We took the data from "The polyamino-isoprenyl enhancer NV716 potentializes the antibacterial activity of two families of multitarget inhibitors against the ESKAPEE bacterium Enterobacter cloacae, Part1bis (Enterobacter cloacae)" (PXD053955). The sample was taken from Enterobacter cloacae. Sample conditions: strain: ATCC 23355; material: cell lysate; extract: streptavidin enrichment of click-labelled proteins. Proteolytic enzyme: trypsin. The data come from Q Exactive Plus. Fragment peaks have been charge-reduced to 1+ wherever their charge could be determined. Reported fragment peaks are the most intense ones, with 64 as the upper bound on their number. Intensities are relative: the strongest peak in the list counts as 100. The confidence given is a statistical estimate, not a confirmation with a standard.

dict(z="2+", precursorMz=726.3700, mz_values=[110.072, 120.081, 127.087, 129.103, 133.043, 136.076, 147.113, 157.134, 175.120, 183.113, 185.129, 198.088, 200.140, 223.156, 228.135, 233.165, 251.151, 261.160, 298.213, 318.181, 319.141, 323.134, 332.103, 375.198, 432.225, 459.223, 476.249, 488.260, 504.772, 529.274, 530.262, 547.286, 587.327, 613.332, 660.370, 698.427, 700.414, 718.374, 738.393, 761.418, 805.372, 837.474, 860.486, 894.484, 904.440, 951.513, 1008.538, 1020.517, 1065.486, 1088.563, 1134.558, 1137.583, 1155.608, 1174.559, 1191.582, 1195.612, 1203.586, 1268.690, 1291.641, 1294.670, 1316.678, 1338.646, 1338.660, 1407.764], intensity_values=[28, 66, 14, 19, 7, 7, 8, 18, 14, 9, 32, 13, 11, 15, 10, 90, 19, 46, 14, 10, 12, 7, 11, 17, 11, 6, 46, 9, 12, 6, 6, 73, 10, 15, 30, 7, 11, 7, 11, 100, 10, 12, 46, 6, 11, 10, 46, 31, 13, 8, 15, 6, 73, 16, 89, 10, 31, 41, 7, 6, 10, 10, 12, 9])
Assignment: IFGNC(+57.02)VTIATNNK
Assignment confidence: near certain
Other candidates: none found
PTMs: carbamidomethylation on C5; Calculated mass: 1450.7238 Da; Precursor mass error: +1.1 ppm; Share of listed intensity explained: 59%; Organism: Enterobacter cloacae; Observed mass: 1450.725 Da; Residues whose order the peaks leave open: none
Peak annotations: 147.113 -> y1, 375.198 -> y3, 476.249 -> y4, 547.286 -> y5, 660.370 -> y6, 761.418 -> y7, 860.486 -> y8, 1020.517 -> y9, 1134.558 -> y10, 1338.646 -> y12, 261.160 -> b2, 318.181 -> b3, 432.225 -> b4, 1191.582 -> b11, 129.103 -> y1-H2O, 459.223 -> y4-NH3, 529.274 -> y5-H2O, 530.262 -> y5-NH3, 1174.559 -> b11-NH3, 233.165 -> a2, 157.134 -> int(IA-CO), 185.129 -> int(IA), 319.141 -> int(FGN), 332.103 -> int(GNC(+57.02)), 120.081 -> immonium F, 133.043 -> immonium C(cam)